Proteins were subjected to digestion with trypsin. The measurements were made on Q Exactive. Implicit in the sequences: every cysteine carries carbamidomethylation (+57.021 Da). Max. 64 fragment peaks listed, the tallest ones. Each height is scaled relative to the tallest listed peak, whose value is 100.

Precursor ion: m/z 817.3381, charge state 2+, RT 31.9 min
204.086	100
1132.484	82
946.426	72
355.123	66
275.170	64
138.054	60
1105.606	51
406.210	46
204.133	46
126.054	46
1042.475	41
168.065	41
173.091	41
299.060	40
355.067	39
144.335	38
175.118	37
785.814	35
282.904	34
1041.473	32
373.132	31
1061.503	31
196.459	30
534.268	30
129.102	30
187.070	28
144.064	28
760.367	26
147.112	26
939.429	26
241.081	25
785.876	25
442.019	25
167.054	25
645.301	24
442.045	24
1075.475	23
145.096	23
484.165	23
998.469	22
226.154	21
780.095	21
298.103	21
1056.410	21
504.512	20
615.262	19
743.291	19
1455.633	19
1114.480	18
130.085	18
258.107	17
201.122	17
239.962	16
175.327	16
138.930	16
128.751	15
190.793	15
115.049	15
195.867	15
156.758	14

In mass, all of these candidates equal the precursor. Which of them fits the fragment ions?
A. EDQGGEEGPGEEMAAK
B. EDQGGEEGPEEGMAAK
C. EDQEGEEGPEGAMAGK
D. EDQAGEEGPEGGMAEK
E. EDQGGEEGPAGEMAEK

Option C: EDQEGEEGPEGAMAGK.

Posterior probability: 98%
Peak assignments: 1132.484: y12; 946.426: y10; 355.123: b3-H2O; 275.170: y3; 406.210: y4; 204.133: y2; 373.132: b3; 534.268: y6; 129.102: y1-H2O; 760.367: y8; 147.112: y1; 645.301: y7-H2O; 1075.475: y11; 484.165: b4-H2O; 1114.480: y12-H2O; 130.085: y1-NH3; 258.107: int(EGA)